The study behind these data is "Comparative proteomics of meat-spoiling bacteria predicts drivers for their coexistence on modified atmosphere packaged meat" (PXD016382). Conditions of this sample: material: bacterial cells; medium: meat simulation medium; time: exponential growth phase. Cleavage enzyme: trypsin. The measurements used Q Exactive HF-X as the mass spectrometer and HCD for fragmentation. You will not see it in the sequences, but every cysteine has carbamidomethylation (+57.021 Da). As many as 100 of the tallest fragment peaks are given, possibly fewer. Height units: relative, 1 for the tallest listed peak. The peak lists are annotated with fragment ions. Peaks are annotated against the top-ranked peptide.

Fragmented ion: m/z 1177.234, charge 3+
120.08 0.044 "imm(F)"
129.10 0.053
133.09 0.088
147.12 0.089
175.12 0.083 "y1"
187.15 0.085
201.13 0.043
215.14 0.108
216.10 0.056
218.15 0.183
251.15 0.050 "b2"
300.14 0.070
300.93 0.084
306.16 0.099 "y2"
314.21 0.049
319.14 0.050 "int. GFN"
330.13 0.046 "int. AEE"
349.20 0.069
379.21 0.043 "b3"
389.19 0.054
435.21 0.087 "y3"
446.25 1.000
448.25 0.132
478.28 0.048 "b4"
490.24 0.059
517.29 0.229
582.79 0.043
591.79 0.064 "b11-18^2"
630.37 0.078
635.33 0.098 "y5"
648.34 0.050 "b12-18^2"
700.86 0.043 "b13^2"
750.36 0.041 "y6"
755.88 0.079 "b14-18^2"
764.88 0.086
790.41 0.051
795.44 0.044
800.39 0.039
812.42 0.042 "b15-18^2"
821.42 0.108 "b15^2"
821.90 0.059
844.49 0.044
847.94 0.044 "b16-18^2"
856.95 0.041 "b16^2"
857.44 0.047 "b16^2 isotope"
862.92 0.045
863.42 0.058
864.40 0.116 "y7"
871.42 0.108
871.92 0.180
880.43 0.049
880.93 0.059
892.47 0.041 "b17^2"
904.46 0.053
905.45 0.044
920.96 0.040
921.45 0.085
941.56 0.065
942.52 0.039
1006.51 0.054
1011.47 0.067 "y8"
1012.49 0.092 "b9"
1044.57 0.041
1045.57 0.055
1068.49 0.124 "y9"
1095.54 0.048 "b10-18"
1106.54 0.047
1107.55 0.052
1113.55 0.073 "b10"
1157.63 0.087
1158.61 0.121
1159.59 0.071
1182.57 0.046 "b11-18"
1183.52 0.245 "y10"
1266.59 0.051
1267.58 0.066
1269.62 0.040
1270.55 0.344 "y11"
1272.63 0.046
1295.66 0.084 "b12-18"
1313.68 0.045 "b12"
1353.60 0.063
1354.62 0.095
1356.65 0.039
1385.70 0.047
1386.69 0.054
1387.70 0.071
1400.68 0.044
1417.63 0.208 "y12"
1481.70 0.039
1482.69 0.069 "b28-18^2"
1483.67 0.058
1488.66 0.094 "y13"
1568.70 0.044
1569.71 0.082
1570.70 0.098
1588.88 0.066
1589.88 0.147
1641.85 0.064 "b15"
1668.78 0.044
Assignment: IHQVTTTCATSISQIAAEEAFSN[Deamidated]GFNDSLEMR
How sure: 99%
Mods: deamidation on N23 | Molecular formula: C148H233N41O55S2 | Share of listed intensity explained: 35% | Backbone bonds with an ion: 22 of 31 | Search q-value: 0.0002